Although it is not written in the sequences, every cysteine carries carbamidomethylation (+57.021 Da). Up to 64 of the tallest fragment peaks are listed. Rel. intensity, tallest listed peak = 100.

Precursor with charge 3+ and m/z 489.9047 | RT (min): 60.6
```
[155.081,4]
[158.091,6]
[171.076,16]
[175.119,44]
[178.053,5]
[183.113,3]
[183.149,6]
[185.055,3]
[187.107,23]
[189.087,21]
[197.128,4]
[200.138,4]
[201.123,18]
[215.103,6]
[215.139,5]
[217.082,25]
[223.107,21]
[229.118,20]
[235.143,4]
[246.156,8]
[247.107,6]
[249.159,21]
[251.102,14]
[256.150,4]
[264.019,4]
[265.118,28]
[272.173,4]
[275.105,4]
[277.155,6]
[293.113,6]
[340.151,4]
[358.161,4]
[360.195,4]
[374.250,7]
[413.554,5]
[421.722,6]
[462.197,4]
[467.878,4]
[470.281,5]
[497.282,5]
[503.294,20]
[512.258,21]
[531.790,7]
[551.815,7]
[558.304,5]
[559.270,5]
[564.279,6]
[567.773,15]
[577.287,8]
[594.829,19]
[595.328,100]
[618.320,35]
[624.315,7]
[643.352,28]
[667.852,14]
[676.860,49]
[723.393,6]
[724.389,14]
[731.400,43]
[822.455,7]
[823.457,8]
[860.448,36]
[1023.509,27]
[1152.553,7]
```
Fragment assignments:
mz,ion
158.091,y1-NH3+
175.119,y1+
189.087,a2+
217.082,b2+
246.156,y2+
340.151,internal-ELD-H2O
358.161,internal-ELD
374.250,y3+
421.722,y7-H2O++
503.294,y4+
512.258,y8++
567.773,y9-H2O++
618.320,y5+
731.400,y6+
860.448,y7+
1023.509,y8+
1152.553,y9+
Peptide matches:
* TDVEYELDEKAR - 99%
Molecular formula: C62H98N16O25
Matched intensity: 37%
Bonds covered: 10 of 11
Observed mass: 1466.692 Da
Order taken from the database: T1-D2

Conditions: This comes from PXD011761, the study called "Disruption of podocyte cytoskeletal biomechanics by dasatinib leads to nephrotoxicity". The material is from Mus musculus. Experimental condition: strain: conditionally immortalized mouse podocyte line; material: differentiated podocytes (cultured cells); treatment: dasatinib; dose: 2 µM; time: 1 h treatment; extract: phosphotyrosine immunoprecipitation, in-gel trypsin digest. Digested with trypsin. Note that the instrument was Q Exactive.